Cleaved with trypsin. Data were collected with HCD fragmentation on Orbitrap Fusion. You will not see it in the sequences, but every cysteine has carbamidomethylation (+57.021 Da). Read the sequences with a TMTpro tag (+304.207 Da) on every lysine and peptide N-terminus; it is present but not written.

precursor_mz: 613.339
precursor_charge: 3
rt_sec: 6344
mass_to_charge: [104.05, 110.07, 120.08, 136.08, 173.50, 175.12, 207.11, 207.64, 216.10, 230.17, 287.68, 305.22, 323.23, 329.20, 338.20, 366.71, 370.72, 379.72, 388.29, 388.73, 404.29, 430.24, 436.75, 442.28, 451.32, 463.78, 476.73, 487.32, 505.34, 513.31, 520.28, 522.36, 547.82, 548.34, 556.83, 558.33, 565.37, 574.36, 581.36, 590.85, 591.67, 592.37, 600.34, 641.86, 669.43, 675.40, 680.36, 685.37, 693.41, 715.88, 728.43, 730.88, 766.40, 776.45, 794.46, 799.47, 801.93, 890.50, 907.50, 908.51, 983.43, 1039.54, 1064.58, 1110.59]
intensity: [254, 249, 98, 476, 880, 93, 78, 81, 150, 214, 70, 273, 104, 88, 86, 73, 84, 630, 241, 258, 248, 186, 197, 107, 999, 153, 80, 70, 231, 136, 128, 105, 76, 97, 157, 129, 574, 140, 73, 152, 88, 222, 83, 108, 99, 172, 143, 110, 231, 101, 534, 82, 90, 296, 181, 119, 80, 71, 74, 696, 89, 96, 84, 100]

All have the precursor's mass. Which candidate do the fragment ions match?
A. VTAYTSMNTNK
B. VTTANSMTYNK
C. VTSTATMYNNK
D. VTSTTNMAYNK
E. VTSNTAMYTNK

D, i.e. VTSTTNMAYNK.

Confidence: 99%
Marked peaks: 104.05 = Imm-M; 136.08 = Imm-Y; 216.10 = internal-TN; 305.22 = tag ion; 404.29 = b1; 451.32 = y1; 487.32 = b2-H2O; 505.34 = b2; 548.34 = y2-NH3; 565.37 = y2; 574.36 = b3-H2O; 592.37 = b3; 675.40 = b4-H2O; 693.41 = b4; 728.43 = y3; 776.45 = b5-H2O; 794.46 = b5; 799.47 = y4; 890.50 = b6-H2O; 908.51 = b6; 1110.59 = b8